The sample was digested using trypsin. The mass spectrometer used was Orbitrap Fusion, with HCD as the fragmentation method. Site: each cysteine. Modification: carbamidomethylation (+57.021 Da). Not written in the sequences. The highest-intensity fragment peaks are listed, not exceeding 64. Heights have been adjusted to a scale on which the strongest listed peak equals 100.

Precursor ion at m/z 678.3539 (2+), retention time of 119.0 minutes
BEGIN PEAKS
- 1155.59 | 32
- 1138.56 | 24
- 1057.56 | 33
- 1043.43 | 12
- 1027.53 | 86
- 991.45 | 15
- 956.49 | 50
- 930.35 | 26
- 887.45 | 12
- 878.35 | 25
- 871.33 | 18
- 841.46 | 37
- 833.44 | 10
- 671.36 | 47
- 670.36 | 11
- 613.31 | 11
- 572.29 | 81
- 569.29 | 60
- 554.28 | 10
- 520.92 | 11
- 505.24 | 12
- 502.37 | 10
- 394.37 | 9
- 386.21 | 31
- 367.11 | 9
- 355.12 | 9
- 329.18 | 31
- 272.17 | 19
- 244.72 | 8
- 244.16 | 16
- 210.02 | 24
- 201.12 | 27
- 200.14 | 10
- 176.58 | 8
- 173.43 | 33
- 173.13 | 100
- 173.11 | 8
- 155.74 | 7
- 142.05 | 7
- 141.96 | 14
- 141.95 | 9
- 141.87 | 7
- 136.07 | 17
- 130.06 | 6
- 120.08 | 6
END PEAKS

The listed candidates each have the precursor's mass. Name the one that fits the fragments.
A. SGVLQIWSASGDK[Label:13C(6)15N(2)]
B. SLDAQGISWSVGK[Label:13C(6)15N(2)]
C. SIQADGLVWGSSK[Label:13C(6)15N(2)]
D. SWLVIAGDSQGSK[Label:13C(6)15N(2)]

C, sequence SIQADGLVWGSSK[Label:13C(6)15N(2)]. Count of matched b and y ions: 0 for A, 4 for B, 9 for C and 0 for D.

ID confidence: confident
Fragment assignments: 173.13 (a2+), 201.12 (b2+), 329.18 (b3+), 386.21 (y4+), 554.28 (y5-H2O+), 569.29 (y11-H2O++), 572.29 (y5+), 671.36 (y6+), 841.46 (y8+), 956.49 (y9+), 1027.53 (b10+), 1138.56 (y11-NH3+), 1155.59 (y11+)